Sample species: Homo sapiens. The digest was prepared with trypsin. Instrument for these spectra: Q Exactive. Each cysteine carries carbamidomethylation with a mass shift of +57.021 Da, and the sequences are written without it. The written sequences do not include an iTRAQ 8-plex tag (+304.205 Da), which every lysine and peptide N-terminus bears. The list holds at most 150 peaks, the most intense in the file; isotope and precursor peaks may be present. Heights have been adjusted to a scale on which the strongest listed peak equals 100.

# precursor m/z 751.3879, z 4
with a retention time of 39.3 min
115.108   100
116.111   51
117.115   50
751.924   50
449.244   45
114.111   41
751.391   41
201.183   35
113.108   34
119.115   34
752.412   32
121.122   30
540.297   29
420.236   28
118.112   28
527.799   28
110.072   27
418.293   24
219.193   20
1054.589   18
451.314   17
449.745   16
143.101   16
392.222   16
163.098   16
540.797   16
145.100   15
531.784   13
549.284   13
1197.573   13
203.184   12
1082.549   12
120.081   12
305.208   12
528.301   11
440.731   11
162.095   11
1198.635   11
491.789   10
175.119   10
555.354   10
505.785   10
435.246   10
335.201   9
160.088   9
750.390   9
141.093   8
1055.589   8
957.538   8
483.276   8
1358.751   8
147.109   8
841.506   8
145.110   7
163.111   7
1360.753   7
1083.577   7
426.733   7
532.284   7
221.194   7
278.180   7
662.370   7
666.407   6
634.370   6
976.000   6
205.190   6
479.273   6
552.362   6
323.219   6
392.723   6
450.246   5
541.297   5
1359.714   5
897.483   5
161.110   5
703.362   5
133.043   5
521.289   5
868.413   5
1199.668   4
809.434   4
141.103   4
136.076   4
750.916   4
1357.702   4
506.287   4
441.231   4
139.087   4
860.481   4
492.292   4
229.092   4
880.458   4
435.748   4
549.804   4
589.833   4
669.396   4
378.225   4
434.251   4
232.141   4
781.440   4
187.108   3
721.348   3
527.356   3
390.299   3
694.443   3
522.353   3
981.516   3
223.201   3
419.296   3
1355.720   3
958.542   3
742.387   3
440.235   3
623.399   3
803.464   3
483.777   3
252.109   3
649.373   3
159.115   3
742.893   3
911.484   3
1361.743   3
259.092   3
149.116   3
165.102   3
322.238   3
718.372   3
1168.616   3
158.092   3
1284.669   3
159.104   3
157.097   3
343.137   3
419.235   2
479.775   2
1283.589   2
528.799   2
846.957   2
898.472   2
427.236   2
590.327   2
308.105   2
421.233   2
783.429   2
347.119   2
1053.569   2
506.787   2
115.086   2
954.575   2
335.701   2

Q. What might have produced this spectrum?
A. LHNNNISVVGSSDFCPPGHNTK, probability 0.99

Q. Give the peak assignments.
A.
451.314 y1+
552.362 y2+
666.407 y3+
803.464 y4+
860.481 y5+
957.538 y6+
479.273 y6++
1054.589 y7+
527.799 y7++
418.293 b1+
555.354 b2+
278.180 b2++
669.396 b3+
335.201 b3++
783.429 b4+
392.222 b4++
897.483 b5+
449.244 b5++
505.785 b6++
649.373 y3-NH3+
880.458 b5-NH3+
440.235 b5-H2O++
440.731 b5-NH3++
540.297 b7-H2O++
589.833 b8-H2O++
590.327 b8-NH3++
390.299 a1+
527.356 a2+
751.391 prec++++
343.137 int NNN
347.119 int GSSD
110.072 imm. H
133.043 imm. C(cam)
113.108 reporter
114.111 reporter
115.108 reporter
116.111 reporter
117.115 reporter
118.112 reporter
119.115 reporter
121.122 reporter
335.701 b3++ isotope
392.723 b4++ isotope
419.296 b1+ isotope
441.231 b5-NH3++ isotope
449.745 b5++ isotope
450.246 b5++ 2nd isotope
479.775 y6++ isotope
506.287 b6++ isotope
506.787 b6++ 2nd isotope
528.301 y7++ isotope
528.799 y7++ 2nd isotope
540.797 b7-H2O++ isotope
541.297 b7-H2O++ 2nd isotope
958.542 y6+ isotope
1055.589 y7+ isotope